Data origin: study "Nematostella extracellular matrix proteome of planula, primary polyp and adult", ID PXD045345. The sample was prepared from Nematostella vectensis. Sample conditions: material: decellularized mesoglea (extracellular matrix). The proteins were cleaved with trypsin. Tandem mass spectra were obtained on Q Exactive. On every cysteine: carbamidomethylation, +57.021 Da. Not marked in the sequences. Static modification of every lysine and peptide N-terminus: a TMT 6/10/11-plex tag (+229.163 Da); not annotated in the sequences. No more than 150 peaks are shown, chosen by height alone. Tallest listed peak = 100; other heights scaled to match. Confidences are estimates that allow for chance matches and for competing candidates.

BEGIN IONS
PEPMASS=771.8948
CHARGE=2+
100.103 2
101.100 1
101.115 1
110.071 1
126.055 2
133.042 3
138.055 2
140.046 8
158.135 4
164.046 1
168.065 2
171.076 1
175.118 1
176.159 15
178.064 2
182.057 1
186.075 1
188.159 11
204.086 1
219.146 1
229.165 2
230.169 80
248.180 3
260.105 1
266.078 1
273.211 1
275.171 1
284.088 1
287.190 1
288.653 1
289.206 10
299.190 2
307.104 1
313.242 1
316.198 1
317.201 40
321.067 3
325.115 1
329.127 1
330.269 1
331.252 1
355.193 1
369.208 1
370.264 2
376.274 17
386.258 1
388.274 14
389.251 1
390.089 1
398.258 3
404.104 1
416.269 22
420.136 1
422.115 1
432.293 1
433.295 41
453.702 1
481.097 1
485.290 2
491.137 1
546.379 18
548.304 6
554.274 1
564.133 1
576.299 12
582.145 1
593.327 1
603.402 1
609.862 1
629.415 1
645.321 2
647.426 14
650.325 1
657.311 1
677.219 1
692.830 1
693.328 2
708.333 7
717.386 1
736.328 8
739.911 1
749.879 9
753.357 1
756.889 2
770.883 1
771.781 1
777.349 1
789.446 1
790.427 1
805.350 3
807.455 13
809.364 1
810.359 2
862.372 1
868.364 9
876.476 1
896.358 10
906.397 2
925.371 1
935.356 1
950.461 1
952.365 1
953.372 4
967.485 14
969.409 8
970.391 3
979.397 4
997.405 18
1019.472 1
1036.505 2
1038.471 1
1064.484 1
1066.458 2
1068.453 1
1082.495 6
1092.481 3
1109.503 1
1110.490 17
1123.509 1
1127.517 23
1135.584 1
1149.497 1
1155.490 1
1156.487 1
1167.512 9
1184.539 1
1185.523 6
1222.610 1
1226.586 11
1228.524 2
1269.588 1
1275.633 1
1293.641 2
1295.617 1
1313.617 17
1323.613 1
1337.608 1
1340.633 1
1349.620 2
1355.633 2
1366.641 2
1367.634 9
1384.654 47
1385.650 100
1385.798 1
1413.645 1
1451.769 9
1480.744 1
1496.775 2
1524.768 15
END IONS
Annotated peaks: 376.274 y1 +K; 433.295 y2 +G; 546.379 y3 +L; 647.426 y4 +T; 807.455 y5 +C; 967.485 y6 +C; 1127.517 y7 +C; 1226.586 y8 +V; 317.201 b1 +S; 416.269 b2 +V; 576.299 b3 +C; 736.328 b4 +C; 896.358 b5 +C; 997.405 b6 +T; 1110.490 b7 +L; 1167.512 b8 +G; 629.415 y4-H2O; 789.446 y5-H2O; 790.427 y5-NH3; 950.461 y6-NH3; 1109.503 y7-H2O; 398.258 b2-H2O; 979.397 b6-H2O; 1092.481 b7-H2O; 1149.497 b8-H2O; 289.206 a1; 388.274 a2; 548.304 a3; 708.333 a4; 868.364 a5; 969.409 a6; 1082.495 a7; 260.105 int VC; 321.067 int CC; 404.104 int CCT-H2O; 420.136 int VCC; 422.115 int CCT; 481.097 int CCC; 582.145 int CCCT; 133.042 Imm-C(cam); 230.169 whole tag
Best candidate: SVCCCTLGK
Conf.: confident, 99%
Also possible: -
Precursor error: -1.3 ppm | Intensity explained: 55% | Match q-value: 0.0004 | Protein: Uncharacterized protein (NEMVEDRAFT_v1g212, A7SBZ1) | Position in protein: 319-327 | Observed mass: 1541.775 Da